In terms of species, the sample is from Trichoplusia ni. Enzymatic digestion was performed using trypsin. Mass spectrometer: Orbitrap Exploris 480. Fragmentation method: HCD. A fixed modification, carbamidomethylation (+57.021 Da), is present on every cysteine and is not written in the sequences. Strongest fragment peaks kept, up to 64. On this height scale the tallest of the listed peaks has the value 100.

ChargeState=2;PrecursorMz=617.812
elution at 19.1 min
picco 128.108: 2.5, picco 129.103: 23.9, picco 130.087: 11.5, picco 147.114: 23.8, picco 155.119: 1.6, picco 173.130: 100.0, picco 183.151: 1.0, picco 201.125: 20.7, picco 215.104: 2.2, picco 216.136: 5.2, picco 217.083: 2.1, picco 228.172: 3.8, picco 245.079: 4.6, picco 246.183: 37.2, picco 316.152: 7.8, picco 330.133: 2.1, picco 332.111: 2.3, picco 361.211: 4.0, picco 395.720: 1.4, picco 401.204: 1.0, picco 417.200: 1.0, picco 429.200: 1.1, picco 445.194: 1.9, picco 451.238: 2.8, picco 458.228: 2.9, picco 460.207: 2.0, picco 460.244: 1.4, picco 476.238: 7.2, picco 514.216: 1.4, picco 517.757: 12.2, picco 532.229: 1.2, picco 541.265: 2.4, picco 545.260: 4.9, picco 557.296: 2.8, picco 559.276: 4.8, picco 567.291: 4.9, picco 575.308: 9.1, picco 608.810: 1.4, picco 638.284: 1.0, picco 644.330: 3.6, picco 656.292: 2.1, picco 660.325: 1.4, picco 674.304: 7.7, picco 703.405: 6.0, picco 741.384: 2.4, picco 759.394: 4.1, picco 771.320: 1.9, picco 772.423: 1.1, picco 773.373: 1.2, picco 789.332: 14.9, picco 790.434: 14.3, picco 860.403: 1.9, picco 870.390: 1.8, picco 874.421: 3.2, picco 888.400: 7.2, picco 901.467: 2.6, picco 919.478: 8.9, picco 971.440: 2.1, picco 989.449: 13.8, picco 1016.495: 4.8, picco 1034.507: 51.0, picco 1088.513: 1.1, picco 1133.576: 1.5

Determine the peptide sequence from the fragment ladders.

From precursor m/z 617.812 and charge 2+, the neutral mass comes to 1233.609 Da.

Stepping through the y ions from the C-terminus, beginning from water plus a proton (19.018):
y1 147.114: +128.096 = K
y2 246.183: +99.069 = V
y3 361.211: +115.028 = D
y4 476.238: +115.027 = D
y5 575.308: +99.070 = V
y6 703.405: +128.097 = K
y7 790.434: +87.029 = S
y8 919.478: +129.044 = E
y9 1034.507: +115.029 = D
y10 1133.576: +99.069 = V
End of the y ladder to MH+: 101.04 = T

Take a proton (1.007) as the start and read the b series from the N-terminus:
b2 201.125: +200.118 = perhaps L/I + S, or T + V (order unknown)
b3 316.152: +115.027 = D
b4 445.194: +129.042 = E
b5 532.229: +87.035 = S
b6 660.325: +128.096 = K
b7 759.394: +99.069 = V
b8 874.421: +115.027 = D
b9 989.449: +115.028 = D
b10 1088.513: +99.064 = V
Step from the last b ion to MH+ less water: 128.09 = K

The matched peptide is TVDESKVDDVK, calculated mass 1233.609 Da.

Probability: 99%
Ion assignments: 147.114 (y1); 246.183 (y2); 361.211 (y3); 476.238 (y4); 575.308 (y5); 703.405 (y6); 790.434 (y7); 395.720 (y7²⁺); 919.478 (y8); 460.244 (y8²⁺); 1034.507 (y9); 517.757 (y9²⁺); 1133.576 (y10); 567.291 (y10²⁺); 201.125 (b2); 316.152 (b3); 445.194 (b4); 532.229 (b5); 660.325 (b6); 759.394 (b7); 874.421 (b8); 989.449 (b9); 1088.513 (b10); 129.103 (y1-H2O); 130.087 (y1-NH3); 228.172 (y2-H2O); 458.228 (y4-H2O); 557.296 (y5-H2O); 772.423 (y7-H2O); 901.467 (y8-H2O); 451.238 (y8-H2O²⁺); 1016.495 (y9-H2O); 514.216 (b5-H2O); 741.384 (b7-H2O); 429.200 (b8-NH3²⁺); 971.440 (b9-H2O); 173.130 (a2); 417.200 (a4); 608.810 (parent-H2O²⁺); 215.104 (int VD); 216.136 (int SK); 217.083 (int ES); 245.079 (int DE); 330.133 (int VDD); 332.111 (int DES); 460.207 (int DESK)